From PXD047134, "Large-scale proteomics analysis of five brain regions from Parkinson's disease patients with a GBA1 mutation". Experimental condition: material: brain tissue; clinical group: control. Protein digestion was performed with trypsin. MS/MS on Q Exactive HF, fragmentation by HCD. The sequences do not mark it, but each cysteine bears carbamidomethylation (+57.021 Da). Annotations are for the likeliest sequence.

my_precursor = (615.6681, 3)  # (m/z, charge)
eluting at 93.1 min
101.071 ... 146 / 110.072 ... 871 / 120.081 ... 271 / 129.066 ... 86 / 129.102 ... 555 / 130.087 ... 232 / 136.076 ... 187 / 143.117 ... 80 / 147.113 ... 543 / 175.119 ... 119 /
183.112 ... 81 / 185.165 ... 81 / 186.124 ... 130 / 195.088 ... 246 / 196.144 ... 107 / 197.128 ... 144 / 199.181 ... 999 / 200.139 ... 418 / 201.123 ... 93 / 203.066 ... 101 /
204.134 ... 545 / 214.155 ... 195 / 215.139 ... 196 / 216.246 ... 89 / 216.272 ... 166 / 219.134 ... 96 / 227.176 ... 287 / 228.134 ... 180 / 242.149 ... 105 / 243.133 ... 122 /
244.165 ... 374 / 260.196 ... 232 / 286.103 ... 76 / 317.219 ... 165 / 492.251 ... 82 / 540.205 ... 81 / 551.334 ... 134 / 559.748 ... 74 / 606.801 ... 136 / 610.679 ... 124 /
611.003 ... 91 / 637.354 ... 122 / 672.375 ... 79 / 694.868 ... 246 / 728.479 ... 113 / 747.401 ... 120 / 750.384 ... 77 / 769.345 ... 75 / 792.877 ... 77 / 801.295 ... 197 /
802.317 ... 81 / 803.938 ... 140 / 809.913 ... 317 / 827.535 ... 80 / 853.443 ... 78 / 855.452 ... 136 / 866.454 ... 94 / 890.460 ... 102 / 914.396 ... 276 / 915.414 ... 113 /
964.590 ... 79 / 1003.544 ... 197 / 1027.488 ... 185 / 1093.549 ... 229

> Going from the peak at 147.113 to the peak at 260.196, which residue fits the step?
The match is leucine or isoleucine (L/I): gap 113.083, residue mass 113.084.

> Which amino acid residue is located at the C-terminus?
Residue: lysine (K).

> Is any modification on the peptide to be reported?
Yes, the peptide bears deamidation on N5.

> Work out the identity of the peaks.
147.11 -> y_1+ +K, 260.20 -> y_2+ +L, 827.54 -> y_7+, 964.59 -> y_8+ +H, 551.33 -> y_9++ +H, 637.35 -> y_11++ +GD, 694.87 -> y_12++ +N[+0.9840], 809.91 -> y_14++ +TE, 866.45 -> y_15++ +I, 227.18 -> b_2+ +II, 129.10 -> y_1-H2O+, 130.09 -> y_1-NH3+, 750.38 -> y_13-H2O++, 199.18 -> a_2+, 101.07 -> immonium Q, 110.07 -> immonium H

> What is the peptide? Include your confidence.
IITEN[+0.9840]GDHHVVQLQLK 0.99